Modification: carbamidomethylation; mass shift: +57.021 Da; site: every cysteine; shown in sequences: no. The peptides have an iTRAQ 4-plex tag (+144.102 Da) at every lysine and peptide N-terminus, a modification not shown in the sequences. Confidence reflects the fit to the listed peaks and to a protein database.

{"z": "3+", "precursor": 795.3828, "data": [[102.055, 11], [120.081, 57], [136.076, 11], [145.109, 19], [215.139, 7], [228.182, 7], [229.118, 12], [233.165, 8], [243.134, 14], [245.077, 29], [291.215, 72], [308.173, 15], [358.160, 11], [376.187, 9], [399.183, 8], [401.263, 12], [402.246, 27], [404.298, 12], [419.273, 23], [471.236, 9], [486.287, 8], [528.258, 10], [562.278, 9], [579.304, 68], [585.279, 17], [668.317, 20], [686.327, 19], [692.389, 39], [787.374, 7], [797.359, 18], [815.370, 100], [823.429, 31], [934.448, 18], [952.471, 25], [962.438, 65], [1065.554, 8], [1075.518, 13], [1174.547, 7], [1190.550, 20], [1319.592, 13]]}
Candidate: YYGGTEFIDELEMLCQK (confident, 99%)
Chemical formula: C101[13C]6H162N22[15N]2O33S2
Theoretical neutral mass: 2383.1320 Da
Share of listed intensity explained: 94%
From protein: Serine hydroxymethyltransferase, cytosolic (Shmt1, P50431)
Protein's organism: Mus musculus
Neutral mass: 2383.127 Da
Residues whose order the peaks leave open: none
Peaks accounted for: 102.055 [Imm-E], 120.081 [Imm-F], 136.076 [Imm-Y], 145.109 [tag ion], 215.139 [int EL-CO], 229.118 [int ID], 243.134 [int EL], 245.077 [int DE], 291.215 [y1], 308.173 [b1], 358.160 [int IDE], 376.187 [int FID], 401.263 [y2-H2O], 402.246 [y2-NH3], 419.273 [y2], 471.236 [b2], 528.258 [b3], 562.278 [y3-NH3], 579.304 [y3], 585.279 [b4], 668.317 [b5-H2O], 686.327 [b5], 692.389 [y4], 787.374 [a6], 797.359 [b6-H2O], 815.370 [b6], 823.429 [y5], 934.448 [a7], 952.471 [y6], 962.438 [b7], 1065.554 [y7], 1075.518 [b8], 1190.550 [b9], 1319.592 [b10]

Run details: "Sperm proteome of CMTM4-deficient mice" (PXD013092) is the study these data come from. The sample was prepared from Mus musculus. Sample details: material: sperm; itraq mix: Cmtm4 knockout and wild type. The peptides result from digestion with trypsin. The experiment used Q Exactive as its mass spectrometer.